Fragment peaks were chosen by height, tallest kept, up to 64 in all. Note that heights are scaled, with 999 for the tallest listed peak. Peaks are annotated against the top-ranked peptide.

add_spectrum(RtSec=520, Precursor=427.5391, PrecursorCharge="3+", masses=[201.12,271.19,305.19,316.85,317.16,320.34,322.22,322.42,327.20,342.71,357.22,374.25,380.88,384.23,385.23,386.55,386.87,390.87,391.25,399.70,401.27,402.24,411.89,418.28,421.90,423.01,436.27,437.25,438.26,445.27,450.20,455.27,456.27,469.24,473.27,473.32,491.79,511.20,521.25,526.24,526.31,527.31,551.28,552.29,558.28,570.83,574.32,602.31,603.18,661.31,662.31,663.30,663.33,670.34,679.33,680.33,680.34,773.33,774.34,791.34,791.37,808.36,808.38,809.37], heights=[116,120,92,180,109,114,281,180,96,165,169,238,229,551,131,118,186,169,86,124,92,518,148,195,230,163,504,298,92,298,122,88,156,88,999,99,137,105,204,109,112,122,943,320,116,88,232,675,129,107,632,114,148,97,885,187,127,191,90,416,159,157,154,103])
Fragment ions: {"322.22": "y2 +RF", "436.27": "y3 +N", "551.28": "y4 +D", "679.33": "y5 +Q", "808.36": "y6 +E", "402.24": "b4", "473.27": "b5 +A", "602.31": "b6 +E", "558.28": "b10²⁺", "305.19": "y2-NH3", "418.28": "y3-H2O", "384.23": "b4-H2O", "455.27": "b5-H2O", "374.25": "a4", "552.29": "y4 iso1", "603.18": "b6 iso1", "680.33": "y5 iso1"}
Likeliest peptide: RGTSAEQDNRF [probable]
Modifications: none; Mass error: +3.9 ppm; Share of listed intensity explained: 48%; Bond coverage: 7 of 10

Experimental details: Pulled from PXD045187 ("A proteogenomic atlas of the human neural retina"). Species: Homo sapiens. Recorded for this sample: material: neural retina; clinical group: healthy (no visual impairment). Proteins were digested with chymotrypsin. Instrument: timsTOF Pro 2. Fragments were measured at unit resolution, so match them within 0.5 m/z.